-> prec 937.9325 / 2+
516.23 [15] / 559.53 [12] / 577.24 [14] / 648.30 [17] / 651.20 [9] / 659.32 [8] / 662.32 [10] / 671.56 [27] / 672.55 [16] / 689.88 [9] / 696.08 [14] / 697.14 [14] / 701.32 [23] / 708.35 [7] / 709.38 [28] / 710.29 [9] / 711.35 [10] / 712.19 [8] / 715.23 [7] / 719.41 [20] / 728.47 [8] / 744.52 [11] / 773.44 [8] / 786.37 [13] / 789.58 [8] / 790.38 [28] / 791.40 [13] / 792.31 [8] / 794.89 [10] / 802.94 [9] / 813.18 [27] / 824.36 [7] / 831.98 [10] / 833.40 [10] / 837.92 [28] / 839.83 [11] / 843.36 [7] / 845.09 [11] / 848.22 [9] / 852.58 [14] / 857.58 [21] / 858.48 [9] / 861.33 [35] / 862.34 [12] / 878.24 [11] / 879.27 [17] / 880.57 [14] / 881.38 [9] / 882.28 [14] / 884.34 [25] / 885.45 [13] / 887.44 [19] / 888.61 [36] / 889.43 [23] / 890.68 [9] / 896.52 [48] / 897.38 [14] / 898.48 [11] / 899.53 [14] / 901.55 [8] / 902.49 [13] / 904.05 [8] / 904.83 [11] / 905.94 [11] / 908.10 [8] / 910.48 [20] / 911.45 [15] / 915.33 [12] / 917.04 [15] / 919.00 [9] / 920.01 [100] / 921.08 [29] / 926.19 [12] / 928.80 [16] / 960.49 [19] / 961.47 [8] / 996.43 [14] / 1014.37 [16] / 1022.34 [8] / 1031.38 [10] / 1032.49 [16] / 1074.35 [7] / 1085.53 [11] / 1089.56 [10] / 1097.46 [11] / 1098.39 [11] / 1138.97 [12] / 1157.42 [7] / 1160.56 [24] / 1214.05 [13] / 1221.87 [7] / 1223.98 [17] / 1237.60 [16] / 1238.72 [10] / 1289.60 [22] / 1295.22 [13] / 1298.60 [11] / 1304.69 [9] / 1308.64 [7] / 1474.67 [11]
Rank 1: EAAEGQEAEVAAAATEEAK, probability 0.99
Formula: C76H123N21O34
Cleavages seen: 11 of 18
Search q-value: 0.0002
Neutral mass: 1873.850 Da
Peak annotations: 577.24 y5 | 648.30 y6 | 701.32 y7-H2O | 715.23 b7 | 719.41 y7 | 773.44 y8-NH3 | 786.37 b8 | 790.38 y8 | 791.40 y8 13C | 837.92 y17(2+) | 843.36 y9-H2O | 861.33 y9 | 862.34 y9 13C | 915.33 b9 | 960.49 y10 | 961.47 y10 13C | 996.43 b10-H2O | 1014.37 b10 | 1085.53 b11 | 1089.56 y11 | 1160.56 y12 | 1289.60 y13 | 1298.60 b14 | 1474.67 y15

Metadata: The digest was prepared with trypsin. Acquired with CID fragmentation. Fragment m/z values are accurate only to about 0.5.